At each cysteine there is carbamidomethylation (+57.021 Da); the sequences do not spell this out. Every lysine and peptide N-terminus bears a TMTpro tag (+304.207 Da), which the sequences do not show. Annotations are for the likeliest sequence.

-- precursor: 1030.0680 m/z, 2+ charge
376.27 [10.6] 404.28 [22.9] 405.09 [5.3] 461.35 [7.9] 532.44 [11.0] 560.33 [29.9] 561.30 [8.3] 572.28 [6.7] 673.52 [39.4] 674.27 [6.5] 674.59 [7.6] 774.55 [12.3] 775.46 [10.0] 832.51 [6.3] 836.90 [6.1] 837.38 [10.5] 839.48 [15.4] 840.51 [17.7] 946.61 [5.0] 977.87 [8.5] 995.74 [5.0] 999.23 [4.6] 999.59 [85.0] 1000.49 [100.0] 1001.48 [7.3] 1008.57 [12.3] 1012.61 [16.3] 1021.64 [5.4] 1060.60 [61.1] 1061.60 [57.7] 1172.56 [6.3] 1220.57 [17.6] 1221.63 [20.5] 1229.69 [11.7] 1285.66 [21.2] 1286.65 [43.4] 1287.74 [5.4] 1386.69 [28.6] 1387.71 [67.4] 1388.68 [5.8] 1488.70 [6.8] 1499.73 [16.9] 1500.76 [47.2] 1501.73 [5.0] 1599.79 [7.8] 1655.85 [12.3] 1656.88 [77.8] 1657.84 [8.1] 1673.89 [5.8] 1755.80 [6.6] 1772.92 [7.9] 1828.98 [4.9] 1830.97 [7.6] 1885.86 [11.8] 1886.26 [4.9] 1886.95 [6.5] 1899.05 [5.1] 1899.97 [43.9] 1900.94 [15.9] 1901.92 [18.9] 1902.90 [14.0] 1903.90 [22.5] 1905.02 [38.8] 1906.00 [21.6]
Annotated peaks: y5 = 572.28 | y8 +PGL = 839.48 | y9 +C = 999.59 | y13 = 1285.66 | y14 +T = 1386.69 | y15 +L = 1499.73 | y17 +GV = 1655.85 | b1 +V = 404.28 | b2 +G = 461.35 | b3 +V = 560.33 | b4 +L = 673.52 | b5 +T = 774.55 | b9 = 1060.60 | b10 +C = 1220.57 | a1 = 376.27 | a3 = 532.44 | b1 isotope = 405.09 | b3 isotope = 561.30
Assignment: VGVLTGGGDCPGLNAVIR - very likely
Calculated mass: 2058.1216 Da
Backbone bonds with an ion: 8 of 17
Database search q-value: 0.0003

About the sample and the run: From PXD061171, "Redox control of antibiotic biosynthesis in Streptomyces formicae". The biological material was derived from Streptomyces formicae. Sample details: material: whole-cell biomass; medium: SFM agar; time: 5 days growth. Digestion was done with trypsin. The spectra come from Orbitrap Eclipse, and fragmentation was by CID. Fragment masses are of low resolution, good to about 0.5 m/z.